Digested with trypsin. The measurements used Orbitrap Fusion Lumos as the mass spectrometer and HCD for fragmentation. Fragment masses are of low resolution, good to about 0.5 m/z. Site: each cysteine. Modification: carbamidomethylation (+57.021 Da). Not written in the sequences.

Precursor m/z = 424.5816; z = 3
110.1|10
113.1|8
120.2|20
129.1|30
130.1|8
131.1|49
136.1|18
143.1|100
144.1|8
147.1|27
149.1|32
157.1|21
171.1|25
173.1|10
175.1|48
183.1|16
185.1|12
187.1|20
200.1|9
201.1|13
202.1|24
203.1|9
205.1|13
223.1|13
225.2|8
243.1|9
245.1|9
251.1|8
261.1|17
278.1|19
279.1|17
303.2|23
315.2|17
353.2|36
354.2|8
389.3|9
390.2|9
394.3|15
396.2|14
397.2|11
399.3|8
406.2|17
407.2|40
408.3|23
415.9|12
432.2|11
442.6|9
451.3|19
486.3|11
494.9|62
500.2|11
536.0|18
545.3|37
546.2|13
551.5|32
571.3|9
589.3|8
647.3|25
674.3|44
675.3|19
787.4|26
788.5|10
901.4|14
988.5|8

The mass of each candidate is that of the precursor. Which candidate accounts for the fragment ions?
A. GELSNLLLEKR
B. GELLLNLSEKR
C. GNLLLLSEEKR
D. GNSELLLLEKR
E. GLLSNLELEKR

Answer: E

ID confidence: 99%
Assigned peaks:
ion	m/z
a2	143.1
y1-H2O	157.1
b2	171.1
y1	175.1
b5++	243.1
y2	303.2
b4-H2O	353.2
b4-H2O isotope	354.2
y6++	394.3
y3	432.2
y7++	451.3
y8++	494.9
y4	545.3
y4 isotope	546.2
y9++	551.5
y5	674.3
y5 isotope	675.3
y6	787.4
y6 isotope	788.5
y7	901.4
y8	988.5